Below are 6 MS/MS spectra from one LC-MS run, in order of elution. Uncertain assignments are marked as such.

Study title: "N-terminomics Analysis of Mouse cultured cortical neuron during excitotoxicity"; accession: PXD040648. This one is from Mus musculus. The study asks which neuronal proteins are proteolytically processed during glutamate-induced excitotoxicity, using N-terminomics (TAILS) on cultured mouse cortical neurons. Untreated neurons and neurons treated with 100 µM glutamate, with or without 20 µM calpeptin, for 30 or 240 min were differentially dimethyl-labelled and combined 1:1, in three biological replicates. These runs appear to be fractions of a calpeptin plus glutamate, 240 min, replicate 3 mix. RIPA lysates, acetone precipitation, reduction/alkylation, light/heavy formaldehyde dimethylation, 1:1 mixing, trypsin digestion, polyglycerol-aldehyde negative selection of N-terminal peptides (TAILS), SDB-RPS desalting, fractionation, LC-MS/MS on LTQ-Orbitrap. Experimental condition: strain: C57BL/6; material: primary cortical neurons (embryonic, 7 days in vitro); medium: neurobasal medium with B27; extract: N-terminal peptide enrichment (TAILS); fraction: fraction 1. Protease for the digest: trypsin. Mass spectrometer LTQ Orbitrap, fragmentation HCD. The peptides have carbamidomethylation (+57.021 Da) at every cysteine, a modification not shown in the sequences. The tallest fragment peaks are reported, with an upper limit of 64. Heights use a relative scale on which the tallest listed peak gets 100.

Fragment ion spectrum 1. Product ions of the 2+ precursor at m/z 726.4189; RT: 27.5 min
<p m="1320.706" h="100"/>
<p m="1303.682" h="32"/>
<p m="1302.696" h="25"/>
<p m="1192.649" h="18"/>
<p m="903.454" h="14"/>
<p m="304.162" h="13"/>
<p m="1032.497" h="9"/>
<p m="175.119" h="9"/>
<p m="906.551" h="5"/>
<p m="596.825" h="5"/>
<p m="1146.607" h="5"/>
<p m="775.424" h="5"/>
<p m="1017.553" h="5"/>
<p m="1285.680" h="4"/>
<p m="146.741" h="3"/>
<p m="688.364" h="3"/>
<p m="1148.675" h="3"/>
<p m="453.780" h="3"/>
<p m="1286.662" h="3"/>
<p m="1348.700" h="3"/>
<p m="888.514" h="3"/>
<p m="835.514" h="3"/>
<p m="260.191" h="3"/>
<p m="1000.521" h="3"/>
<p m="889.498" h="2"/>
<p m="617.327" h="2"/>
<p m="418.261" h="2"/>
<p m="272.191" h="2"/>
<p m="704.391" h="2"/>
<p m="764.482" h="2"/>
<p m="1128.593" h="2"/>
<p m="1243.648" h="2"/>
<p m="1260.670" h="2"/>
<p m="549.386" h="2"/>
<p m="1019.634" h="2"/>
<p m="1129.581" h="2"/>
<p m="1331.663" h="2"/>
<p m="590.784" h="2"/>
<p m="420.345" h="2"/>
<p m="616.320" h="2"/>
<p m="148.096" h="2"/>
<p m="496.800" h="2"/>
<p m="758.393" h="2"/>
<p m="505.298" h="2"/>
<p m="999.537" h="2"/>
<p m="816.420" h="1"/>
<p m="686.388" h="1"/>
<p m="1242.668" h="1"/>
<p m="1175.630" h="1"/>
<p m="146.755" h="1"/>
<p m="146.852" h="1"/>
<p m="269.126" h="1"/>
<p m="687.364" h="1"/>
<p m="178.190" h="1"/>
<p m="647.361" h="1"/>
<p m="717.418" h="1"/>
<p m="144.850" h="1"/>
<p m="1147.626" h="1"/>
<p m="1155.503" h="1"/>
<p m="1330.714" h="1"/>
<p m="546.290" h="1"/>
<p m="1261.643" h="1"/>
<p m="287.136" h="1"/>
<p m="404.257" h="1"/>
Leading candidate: [Dimethyl:2H(4)]-VQK[Dimethyl:2H(4)]ESQAALEER, probability 90%
Share of listed intensity explained: 78%; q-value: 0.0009; Source protein: Protein O-GlcNAcase (Oga, Q9EQQ9); Location: 2-13; Species: Mus musculus
Identified fragments: {"175.119": "y1", "260.191": "b2", "287.136": "y2-NH3", "304.162": "y2", "418.261": "b7 2+", "420.345": "b3", "453.780": "b8 2+", "546.290": "y4", "549.386": "b4", "596.825": "y10 2+", "617.327": "y5", "688.364": "y6", "717.418": "precursor-H2O 2+", "764.482": "b6", "816.420": "y7", "835.514": "b7", "903.454": "y8", "906.551": "b8", "1019.634": "b9", "1032.497": "y9", "1148.675": "b10", "1175.630": "y10-NH3", "1192.649": "y10", "1302.696": "y11-H2O", "1303.682": "y11-NH3", "1320.706": "y11"}

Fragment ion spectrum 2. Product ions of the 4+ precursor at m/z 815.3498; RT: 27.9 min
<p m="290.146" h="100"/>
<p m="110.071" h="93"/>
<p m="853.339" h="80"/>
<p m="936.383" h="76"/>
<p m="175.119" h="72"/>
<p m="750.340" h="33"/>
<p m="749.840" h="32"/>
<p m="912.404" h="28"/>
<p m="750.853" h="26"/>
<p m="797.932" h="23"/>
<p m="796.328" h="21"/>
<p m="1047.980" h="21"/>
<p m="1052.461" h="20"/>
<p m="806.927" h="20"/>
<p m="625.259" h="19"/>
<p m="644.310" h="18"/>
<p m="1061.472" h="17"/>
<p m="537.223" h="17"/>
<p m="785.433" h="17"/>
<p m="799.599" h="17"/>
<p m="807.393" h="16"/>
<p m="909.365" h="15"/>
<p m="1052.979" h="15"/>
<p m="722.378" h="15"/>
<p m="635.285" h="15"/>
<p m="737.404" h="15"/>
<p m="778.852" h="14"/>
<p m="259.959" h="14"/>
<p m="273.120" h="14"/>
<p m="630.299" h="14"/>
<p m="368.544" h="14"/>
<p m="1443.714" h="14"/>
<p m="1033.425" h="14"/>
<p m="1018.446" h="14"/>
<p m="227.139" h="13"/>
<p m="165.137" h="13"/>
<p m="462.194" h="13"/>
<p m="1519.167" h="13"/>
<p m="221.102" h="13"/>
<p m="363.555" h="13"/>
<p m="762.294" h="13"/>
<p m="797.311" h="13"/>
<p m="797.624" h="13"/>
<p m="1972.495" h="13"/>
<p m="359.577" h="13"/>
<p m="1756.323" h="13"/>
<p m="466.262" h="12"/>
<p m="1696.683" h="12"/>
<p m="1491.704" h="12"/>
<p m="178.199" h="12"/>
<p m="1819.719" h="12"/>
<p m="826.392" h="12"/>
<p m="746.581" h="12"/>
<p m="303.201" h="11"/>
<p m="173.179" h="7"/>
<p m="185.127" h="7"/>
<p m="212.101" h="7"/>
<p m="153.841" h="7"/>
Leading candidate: NECNQCK[Dimethyl]APK[Dimethyl]PDGPGGGPGGSHM[Oxidation]GGNYGDDR, probability 35%
Identified fragments: {"110.071": "imm. H", "175.119": "y1", "212.101": "internal-GPG", "273.120": "y2-NH3", "290.146": "y2", "462.194": "y4", "625.259": "y5", "635.285": "b10-NH3 2+", "749.840": "b12 2+", "750.340": "b12 2+ M+1", "796.328": "y7", "853.339": "y8", "912.404": "b17 2+", "936.383": "y9-CH4SO", "1033.425": "b8", "1052.461": "b21-H2O 2+", "1052.979": "b21-NH3 2+", "1061.472": "b21 2+"}

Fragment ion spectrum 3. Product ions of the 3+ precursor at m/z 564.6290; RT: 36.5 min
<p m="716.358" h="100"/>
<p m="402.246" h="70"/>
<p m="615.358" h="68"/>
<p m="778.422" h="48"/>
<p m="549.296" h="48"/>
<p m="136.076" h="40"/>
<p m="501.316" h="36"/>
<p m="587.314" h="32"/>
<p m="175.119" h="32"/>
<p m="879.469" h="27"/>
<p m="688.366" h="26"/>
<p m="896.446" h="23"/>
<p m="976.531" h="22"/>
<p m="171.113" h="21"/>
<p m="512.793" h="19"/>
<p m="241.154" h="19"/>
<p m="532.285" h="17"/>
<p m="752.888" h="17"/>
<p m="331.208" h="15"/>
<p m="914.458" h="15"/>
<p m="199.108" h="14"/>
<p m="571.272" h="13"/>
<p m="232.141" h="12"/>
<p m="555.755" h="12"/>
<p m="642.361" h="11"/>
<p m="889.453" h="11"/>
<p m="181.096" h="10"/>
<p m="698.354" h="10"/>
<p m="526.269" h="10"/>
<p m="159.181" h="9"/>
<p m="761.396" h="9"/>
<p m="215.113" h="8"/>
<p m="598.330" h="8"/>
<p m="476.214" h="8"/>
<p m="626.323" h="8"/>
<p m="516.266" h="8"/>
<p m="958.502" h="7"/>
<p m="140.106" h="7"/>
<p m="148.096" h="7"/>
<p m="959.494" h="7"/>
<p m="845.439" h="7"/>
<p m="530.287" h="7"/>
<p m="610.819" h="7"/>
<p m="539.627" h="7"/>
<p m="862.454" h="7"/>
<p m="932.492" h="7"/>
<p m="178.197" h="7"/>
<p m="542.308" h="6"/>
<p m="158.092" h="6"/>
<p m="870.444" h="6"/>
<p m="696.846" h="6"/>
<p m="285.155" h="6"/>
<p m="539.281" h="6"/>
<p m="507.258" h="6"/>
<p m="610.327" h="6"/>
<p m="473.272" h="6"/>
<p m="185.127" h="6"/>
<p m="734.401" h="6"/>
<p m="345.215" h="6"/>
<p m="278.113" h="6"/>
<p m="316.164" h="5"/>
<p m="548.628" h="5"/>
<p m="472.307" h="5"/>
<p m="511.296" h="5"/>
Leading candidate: TK[Dimethyl]SQGGEPTYNVAVGR, probability 85%
Share of listed intensity explained: 69%; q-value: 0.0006; Source protein: Profilin-2 (Pfn2, Q9JJV2); Location: 90-105; Species: Mus musculus
Identified fragments: {"136.076": "imm. Y", "158.092": "y1-NH3", "171.113": "internal-VA", "175.119": "y1", "181.096": "internal-PT-H2O", "199.108": "internal-PT", "215.113": "y2-NH3", "232.141": "y2", "241.154": "b2-NH3", "278.113": "internal-YN", "285.155": "b6-H2O 2+", "331.208": "y3", "345.215": "b3", "402.246": "y4", "473.272": "b4", "476.214": "internal-PTYN", "501.316": "y5", "587.314": "b6", "598.330": "y6-NH3", "615.358": "y6", "688.366": "a7", "698.354": "b7-H2O", "716.358": "b7", "761.396": "y7-NH3", "778.422": "y7", "879.469": "y8", "896.446": "b9-H2O", "914.458": "b9", "958.502": "y9-H2O", "959.494": "y9-NH3", "976.531": "y9"}

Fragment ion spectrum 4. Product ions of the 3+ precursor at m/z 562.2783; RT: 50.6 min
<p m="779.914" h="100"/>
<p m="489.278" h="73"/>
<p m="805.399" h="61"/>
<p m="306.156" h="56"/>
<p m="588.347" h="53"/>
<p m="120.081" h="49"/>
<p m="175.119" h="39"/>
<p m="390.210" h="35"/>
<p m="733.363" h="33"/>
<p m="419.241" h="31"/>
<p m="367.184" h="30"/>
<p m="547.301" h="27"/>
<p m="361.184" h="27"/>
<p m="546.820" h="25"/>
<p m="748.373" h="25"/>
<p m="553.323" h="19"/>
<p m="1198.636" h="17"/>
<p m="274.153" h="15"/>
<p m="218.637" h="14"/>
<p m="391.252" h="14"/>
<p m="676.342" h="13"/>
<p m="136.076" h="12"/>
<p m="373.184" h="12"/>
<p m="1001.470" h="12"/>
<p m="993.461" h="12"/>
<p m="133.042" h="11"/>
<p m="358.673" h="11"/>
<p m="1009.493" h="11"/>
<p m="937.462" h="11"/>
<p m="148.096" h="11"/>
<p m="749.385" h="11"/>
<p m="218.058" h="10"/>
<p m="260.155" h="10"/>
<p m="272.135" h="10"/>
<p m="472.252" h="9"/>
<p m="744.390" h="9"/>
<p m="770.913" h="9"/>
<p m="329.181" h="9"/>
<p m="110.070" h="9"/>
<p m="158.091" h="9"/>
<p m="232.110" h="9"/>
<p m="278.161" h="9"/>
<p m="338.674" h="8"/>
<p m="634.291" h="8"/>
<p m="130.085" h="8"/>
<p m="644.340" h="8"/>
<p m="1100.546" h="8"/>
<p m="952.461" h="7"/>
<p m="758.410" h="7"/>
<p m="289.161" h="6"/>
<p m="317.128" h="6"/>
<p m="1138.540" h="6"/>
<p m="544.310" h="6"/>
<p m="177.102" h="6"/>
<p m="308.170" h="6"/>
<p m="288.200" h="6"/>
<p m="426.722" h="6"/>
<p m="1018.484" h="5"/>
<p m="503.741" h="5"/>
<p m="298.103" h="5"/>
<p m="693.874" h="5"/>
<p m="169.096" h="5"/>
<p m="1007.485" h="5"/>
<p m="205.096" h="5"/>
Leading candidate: no confident match

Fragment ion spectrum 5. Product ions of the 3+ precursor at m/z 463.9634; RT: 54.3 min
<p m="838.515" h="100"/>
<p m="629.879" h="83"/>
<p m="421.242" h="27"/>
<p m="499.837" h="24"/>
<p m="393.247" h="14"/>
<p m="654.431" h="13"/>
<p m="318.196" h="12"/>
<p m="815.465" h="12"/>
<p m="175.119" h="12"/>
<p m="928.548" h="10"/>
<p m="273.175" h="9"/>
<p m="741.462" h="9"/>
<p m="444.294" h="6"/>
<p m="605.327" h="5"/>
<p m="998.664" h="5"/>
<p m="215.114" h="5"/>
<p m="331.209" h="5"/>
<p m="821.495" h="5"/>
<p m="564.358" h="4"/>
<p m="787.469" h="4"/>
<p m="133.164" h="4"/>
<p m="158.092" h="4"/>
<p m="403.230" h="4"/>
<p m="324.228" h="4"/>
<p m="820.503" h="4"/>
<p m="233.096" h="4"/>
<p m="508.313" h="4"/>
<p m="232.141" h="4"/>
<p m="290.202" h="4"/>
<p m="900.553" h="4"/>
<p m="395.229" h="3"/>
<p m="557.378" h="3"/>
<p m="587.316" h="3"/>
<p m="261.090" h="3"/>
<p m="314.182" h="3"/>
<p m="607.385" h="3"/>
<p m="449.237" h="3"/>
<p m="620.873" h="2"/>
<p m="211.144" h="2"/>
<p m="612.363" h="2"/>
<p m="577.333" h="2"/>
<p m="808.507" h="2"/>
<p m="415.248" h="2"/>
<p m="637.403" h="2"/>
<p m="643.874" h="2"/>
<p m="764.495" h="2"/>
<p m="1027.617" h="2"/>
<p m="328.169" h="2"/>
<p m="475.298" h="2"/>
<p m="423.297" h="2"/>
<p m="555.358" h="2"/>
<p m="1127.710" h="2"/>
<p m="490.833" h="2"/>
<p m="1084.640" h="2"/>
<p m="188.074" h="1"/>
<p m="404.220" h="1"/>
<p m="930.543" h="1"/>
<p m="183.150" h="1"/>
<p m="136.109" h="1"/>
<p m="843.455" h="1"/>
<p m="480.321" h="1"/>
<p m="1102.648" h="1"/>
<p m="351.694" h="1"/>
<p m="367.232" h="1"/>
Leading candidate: [Dimethyl:2H(4)]-VMEK[Dimethyl:2H(4)]PSPLLVGR, probability 90%
Share of listed intensity explained: 76%; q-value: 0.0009
Identified fragments: {"158.092": "y1-NH3", "175.119": "y1", "183.150": "internal-PL-CO", "211.144": "internal-PL", "215.114": "y2-NH3", "232.141": "y2", "233.096": "internal-ME-CO", "261.090": "internal-ME", "290.202": "internal-EK[Dimethyl:2H(4)]", "314.182": "y3-NH3", "324.228": "internal-PLL", "331.209": "y3", "395.229": "internal-PSPL", "403.230": "internal-MEK[Dimethyl:2H(4)]-H2O", "421.242": "internal-MEK[Dimethyl:2H(4)]", "423.297": "internal-PLLV", "444.294": "y4", "480.321": "internal-PLLVG", "490.833": "y9-H2O 2+", "499.837": "y9 2+", "508.313": "internal-PSPLL", "555.358": "y10-H2O 2+", "557.378": "y5", "564.358": "y10 2+", "607.385": "internal-PSPLLV", "620.873": "y11-H2O 2+", "629.879": "y11 2+", "637.403": "y6-NH3", "654.431": "y6", "741.462": "y7", "820.503": "y8-H2O", "821.495": "y8-NH3", "838.515": "y8", "998.664": "y9", "1127.710": "y10"}

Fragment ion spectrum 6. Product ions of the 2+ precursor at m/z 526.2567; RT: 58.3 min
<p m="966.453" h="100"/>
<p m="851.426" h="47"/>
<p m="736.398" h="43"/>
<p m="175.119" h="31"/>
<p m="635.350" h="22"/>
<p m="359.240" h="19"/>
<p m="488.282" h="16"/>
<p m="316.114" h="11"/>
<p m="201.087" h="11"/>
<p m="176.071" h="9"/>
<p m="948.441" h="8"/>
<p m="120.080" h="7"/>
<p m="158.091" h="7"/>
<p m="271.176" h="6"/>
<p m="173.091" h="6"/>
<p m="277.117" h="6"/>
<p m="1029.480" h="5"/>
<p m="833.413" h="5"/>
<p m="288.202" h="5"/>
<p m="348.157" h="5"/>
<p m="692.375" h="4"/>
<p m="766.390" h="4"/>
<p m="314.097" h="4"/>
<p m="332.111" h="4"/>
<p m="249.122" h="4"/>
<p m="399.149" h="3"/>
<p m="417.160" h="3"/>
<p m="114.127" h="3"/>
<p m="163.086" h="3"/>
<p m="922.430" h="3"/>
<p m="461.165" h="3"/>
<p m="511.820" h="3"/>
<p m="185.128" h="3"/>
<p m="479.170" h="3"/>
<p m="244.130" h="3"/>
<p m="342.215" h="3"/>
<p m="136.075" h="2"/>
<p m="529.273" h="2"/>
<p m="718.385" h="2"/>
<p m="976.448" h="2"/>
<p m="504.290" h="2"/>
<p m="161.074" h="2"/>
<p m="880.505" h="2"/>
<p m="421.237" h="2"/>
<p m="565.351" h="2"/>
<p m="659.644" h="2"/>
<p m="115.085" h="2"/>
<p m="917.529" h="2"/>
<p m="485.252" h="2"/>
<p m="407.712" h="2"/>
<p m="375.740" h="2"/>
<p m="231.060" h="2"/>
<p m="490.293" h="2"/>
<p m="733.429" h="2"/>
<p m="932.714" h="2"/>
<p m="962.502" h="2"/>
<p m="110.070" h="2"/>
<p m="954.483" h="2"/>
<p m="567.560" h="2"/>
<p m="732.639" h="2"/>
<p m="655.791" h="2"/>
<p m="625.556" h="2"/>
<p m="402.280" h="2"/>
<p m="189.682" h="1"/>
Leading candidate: unidentified